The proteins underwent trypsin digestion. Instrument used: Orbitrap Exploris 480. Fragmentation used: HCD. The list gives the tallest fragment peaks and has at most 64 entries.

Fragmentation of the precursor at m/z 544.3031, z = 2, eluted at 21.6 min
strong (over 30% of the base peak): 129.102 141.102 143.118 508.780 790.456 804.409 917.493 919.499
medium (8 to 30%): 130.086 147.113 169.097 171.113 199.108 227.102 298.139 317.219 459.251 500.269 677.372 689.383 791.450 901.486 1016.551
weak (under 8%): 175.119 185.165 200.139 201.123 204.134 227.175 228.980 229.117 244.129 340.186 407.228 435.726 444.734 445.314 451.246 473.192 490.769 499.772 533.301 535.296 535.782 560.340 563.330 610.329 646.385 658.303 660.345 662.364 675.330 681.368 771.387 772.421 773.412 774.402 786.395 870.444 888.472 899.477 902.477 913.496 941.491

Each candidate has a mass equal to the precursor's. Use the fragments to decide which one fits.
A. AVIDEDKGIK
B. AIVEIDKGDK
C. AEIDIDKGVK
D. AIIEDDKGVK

Best fit: A
Count the b and y ions that match: 12 for A, 5 for B, 4 for C and 4 for D.

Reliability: high
Identified fragments:
ion	m/z
y1-H2O	129.102
y1-NH3	130.086
a2	143.118
y1	147.113
b2	171.113
int. ID-CO	201.123
int. ID	229.117
int. DK	244.129
y3	317.219
y4	445.314
y8++	459.251
y9-NH3++	500.269
y9++	508.780
prec-H2O++	535.296
y5	560.340
y6	689.383
b7	771.387
y7-H2O	786.395
y7	804.409
y8-H2O	899.477
a9	913.496
y8	917.493
b9	941.491